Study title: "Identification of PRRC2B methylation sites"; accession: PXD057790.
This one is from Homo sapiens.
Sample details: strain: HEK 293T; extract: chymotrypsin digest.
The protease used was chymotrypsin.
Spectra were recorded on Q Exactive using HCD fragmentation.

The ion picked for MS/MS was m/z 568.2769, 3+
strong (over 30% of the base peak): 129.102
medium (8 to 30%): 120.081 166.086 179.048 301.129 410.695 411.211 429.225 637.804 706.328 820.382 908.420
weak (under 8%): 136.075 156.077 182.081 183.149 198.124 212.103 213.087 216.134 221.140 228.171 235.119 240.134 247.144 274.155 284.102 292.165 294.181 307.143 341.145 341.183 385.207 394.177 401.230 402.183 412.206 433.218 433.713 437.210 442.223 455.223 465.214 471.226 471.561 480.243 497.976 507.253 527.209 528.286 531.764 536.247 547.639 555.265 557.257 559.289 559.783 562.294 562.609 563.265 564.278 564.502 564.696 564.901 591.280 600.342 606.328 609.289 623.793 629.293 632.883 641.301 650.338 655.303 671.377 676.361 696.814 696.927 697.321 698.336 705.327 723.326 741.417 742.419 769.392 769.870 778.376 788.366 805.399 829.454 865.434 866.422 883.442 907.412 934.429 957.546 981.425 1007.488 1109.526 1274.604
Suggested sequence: KYHPDKNPNEGEKF
Confidence in the match: 0.99
PTMs: none; Formula: C76H111N21O24; Theoretical neutral mass: 1701.8111 Da; Cleavages seen: 10 of 13; Observed mass: 1701.809 Da; Residues whose order the peaks leave open: K1-Y2, P4-D5, G11-E12
Peak labels:
imm. F: 120.081
imm. Y: 136.075
y1: 166.086
int NP: 212.103
int PD: 213.087
int HP: 235.119
b2-H2O: 274.155
b2: 292.165
y2: 294.181
int YH: 301.129
int PNE: 341.145
int PDK: 341.183
b6^2+: 385.207
a3: 401.230
y7-NH3^2+: 402.183
y7^2+: 410.695
b3-H2O: 411.211
b3: 429.225
b7-H2O^2+: 433.218
b7-NH3^2+: 433.713
b7^2+: 442.223
int PDKN: 455.223
y12^3+: 471.226
y12^3+ iso1: 471.561
y4: 480.243
int PNEGE: 527.209
y9^2+: 531.764
precursor-NH3^3+: 562.609
y5-H2O: 591.280
y5: 609.289
y11-NH3^2+: 629.293
y11^2+: 637.804
b5: 641.301
int PNEGEK: 655.303
b12-NH3^2+: 696.814
y12-H2O^2+: 697.321
b12^2+: 705.327
y12^2+: 706.328
y6: 723.326
b6: 769.392
y7: 820.382
b7-H2O: 865.434
b7-NH3: 866.422
b7: 883.442
y8: 934.429
y11: 1274.604